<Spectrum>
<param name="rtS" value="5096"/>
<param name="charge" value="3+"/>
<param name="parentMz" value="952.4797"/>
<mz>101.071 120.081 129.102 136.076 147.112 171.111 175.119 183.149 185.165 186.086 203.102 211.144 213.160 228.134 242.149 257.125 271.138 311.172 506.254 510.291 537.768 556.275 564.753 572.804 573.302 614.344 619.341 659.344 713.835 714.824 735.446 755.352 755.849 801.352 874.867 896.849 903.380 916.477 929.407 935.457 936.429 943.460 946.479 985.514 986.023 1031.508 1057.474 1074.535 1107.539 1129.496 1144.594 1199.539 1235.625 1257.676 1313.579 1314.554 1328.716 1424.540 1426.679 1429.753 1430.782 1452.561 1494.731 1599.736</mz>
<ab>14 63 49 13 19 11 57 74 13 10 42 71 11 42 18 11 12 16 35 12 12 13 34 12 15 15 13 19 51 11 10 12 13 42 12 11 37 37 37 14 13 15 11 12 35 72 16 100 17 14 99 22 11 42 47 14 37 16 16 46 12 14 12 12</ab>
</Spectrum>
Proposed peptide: (pyro)-QREEFQQQAANLTAIIDEKEQNLR (99%)
Mods: cyclisation to pyroglutamate on the N-terminus | Elemental formula: C121H195N37O43 | Backbone bonds with an ion: 14 of 23 | Source protein: Golgin subfamily A member 1 (GOLGA1, Q92805) | Neutral mass: 2854.417 Da | Residues the ladder does not order: Q1-Q6, E18-K19, E20-L23
Fragment matches: {"1144.59": "y9", "1031.51": "y8", "120.08": "imm. F", "175.12": "y1", "713.84": "b12²⁺", "1313.58": "b11", "1429.75": "y12", "1257.68": "y10", "228.13": "NL internal", "801.35": "b6", "1328.72": "y11", "929.41": "b7", "916.48": "y7", "564.75": "b9²⁺", "1199.54": "b10", "659.34": "y5", "1426.68": "b12", "1057.47": "b8", "573.30": "y9²⁺ 13C", "101.07": "imm. Q", "755.85": "b13-NH3²⁺", "572.80": "y9²⁺", "271.14": "QAA internal", "755.35": "b13-H2O²⁺", "946.48": "p-H2O³⁺", "257.13": "QQ internal", "186.09": "AN internal"}

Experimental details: Taxonomy: Homo sapiens. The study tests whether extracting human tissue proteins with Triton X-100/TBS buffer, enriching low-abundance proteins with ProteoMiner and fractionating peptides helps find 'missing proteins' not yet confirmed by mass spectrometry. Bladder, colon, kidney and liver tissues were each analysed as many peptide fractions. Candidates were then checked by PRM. Conditions of this sample: material: liver tissue; method: LC-MS/MS, Q Exactive HF. Digestion of the proteins employed trypsin. For these spectra the fragmentation method was HCD.